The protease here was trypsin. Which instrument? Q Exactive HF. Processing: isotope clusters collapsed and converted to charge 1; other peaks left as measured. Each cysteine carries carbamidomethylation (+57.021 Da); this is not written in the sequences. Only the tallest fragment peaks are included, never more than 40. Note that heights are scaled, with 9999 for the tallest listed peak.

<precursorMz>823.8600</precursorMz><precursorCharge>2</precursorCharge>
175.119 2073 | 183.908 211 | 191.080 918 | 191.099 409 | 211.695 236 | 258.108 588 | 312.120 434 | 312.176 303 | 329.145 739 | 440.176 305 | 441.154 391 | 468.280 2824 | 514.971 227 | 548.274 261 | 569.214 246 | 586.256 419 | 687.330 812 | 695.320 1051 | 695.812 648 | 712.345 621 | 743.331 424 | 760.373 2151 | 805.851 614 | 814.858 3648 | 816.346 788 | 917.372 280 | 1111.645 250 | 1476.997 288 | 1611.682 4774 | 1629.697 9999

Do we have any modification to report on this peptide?
No, nothing to report.

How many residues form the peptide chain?
13 residues long.

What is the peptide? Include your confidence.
{"QEAEQYADEDHRR": "almost certain, 98%"}

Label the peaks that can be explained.
175.119: y1+ +R
468.280: y3+ +HR
712.345: y5+ +ED
695.320: y11++
258.108: b2+ +QE
329.145: b3+ +A
586.256: b5+ +EQ
312.120: b3-NH3+
440.176: b4-H2O+
441.154: b4-NH3+
569.214: b5-NH3+
917.372: b8-H2O+
814.858: precursor-H2O++

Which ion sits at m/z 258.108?
The ion b2+ accounts for m/z 258.108: the first 2 residues (QE), charge 1+.